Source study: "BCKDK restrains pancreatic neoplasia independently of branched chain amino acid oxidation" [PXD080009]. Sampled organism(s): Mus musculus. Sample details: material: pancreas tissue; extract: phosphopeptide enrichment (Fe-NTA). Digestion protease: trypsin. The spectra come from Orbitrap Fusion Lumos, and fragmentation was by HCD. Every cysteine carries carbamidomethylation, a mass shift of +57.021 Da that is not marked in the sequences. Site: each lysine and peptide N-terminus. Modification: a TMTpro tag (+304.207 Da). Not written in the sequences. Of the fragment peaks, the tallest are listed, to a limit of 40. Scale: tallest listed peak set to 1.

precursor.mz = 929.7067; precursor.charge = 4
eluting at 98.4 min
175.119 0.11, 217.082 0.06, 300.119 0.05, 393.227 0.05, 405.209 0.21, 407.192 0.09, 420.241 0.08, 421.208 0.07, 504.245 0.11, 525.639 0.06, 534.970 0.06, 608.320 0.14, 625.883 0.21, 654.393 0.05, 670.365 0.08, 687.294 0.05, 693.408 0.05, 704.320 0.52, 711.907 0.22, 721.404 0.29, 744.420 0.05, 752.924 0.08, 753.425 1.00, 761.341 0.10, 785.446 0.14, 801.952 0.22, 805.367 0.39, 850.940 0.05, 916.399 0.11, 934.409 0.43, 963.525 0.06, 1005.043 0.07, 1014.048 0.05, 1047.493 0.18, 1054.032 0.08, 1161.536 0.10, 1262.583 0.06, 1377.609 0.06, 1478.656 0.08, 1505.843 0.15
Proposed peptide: DTSLPKGDT[Phospho]PPPETITDTNLETPSDTER
Probability: 99%
Runners-up: none
PTMs: phosphorylation on T9
Calculated mass: 3714.8010 Da
Precursor mass error: -0.9 ppm
Share of listed intensity explained: 85%
Residues the ladder does not order: T2-S3, P5-K6, T9-P10, P11-I15, P23-D25, T26-E27
Annotated peaks: 753.425 = b9-H3PO4^2; 704.320 = y6; 934.409 = y8; 805.367 = y7; 721.404 = b4; 711.907 = b8^2; 801.952 = b10-H3PO4^2; 625.883 = b6^2; 405.209 = y3; 1047.493 = y9; 1505.843 = b9-H3PO4; 608.320 = b3; 916.399 = y8-H2O; 175.119 = y1; 1161.536 = y10; 420.241 = b1; 1054.032 = b14-H2O^2; 1478.656 = y13; 421.208 = internal-PPPE; 963.525 = b13-H3PO4^2; 217.082 = internal-TD; 1262.583 = y11; 1377.609 = y12; 693.408 = a4; 654.393 = b7^2; 850.940 = b10^2; 300.119 = internal-PSD; 1014.048 = b14-H3PO4^2; 687.294 = y6-NH3